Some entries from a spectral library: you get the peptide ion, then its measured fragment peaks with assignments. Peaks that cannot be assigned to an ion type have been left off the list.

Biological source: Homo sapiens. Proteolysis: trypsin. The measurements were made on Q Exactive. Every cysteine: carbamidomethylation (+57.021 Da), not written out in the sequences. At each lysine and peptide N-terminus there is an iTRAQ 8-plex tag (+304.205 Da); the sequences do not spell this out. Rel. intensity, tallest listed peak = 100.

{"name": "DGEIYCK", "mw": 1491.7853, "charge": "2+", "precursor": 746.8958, "peaks": [[133.043, 12, "immonium C(cam)"], [136.076, 26, "immonium Y"], [305.210, 24, "cleaved tag"], [420.237, 100, "b1"], [451.315, 36, "y1"], [477.258, 22, "b2"], [578.306, 28, "a3"], [606.300, 100, "b3"], [611.347, 20, "y2"], [691.390, 16, "a4"], [719.385, 51, "b4"], [774.409, 19, "y3"], [882.451, 23, "b5"], [1073.556, 15, "y6"]]}
How sure: very high, 98%

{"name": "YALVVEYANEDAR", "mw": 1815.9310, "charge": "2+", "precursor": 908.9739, "peaks": [[136.076, 57, "immonium Y"], [158.092, 19, "y1-17"], [175.119, 61, "y1"], [246.156, 100, "y2"], [440.278, 25, "a1"], [468.273, 65, "b1"], [539.310, 47, "b2"], [652.394, 37, "b3"], [751.468, 18, "b4"]]}
How sure: very high, 99%

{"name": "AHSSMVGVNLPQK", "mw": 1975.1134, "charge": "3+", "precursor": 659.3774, "peaks": [[110.072, 78, "immonium H"], [129.102, 19, "int. VG-28"], [157.097, 16, "int. VG"], [226.119, 18, "int. PQ"], [257.156, 23, "b2(2+)"], [300.671, 18, "b3(2+)"], [305.208, 31, "cleaved tag"], [335.182, 83, "b4-18(2+)"], [338.716, 34, "y3(2+)"], [344.189, 83, "b4(2+)"], [376.245, 55, "b1"], [400.703, 37, "b5-18(2+)"], [409.708, 44, "b5(2+)"], [451.314, 91, "y1"], [459.242, 23, "b6(2+)"], [487.753, 93, "b7(2+)"], [513.305, 29, "b2"], [562.347, 25, "y2-17"], [579.375, 17, "y2"], [676.425, 100, "y3"], [974.497, 22, "b7"]]}
How sure: very high, 99%